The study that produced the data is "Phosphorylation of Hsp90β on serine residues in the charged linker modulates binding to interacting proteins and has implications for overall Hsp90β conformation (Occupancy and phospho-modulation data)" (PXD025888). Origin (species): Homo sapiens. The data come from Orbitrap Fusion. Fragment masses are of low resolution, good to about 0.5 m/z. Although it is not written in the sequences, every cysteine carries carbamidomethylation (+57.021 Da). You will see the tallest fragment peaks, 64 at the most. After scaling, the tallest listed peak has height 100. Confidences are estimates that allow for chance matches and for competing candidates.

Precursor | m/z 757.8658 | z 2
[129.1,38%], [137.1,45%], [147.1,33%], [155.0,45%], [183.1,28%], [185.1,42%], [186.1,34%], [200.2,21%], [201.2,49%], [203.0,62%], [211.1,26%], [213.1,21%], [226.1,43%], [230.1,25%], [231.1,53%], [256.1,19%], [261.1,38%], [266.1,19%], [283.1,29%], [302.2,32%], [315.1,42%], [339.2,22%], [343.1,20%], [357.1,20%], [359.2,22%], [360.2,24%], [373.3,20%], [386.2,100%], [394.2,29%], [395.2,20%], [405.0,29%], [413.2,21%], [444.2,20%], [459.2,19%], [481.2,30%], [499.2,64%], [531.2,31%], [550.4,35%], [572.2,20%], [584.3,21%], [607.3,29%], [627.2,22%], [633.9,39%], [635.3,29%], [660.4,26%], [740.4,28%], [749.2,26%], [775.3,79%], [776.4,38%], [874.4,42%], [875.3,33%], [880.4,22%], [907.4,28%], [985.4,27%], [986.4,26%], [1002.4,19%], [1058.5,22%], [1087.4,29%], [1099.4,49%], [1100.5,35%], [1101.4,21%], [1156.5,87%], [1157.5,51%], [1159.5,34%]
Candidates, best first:
- TEQGPQVDETQFK[Label:13C(6)15N(2)] | 99%
Monoisotopic mass: 1513.7140 Da | Precursor mass error: +2.0 ppm | Explained intensity: 40% | Bonds covered: 10 of 12 | Source protein: Aldehyde dehydrogenase, mitochondrial (ALDH2, P05091) | Taxon: Homo sapiens | Order not shown by the fragments: T1-E2, T10-Q11
Annotated peaks:
137.1: y1-H2O+
155.0: y1+
203.0: a2+
213.1: b2-H2O+
231.1: b2+
302.2: y2+
359.2: b3+
413.2: y3-NH3+
531.2: y4+
550.4: y9++
660.4: y5+
740.4: b7+
775.3: y6+
776.4: y6+ isotope
874.4: y7+
985.4: y8-NH3+
1002.4: y8+
1099.4: y9+
1100.5: y9+ isotope
1156.5: y10+
1157.5: y10+ isotope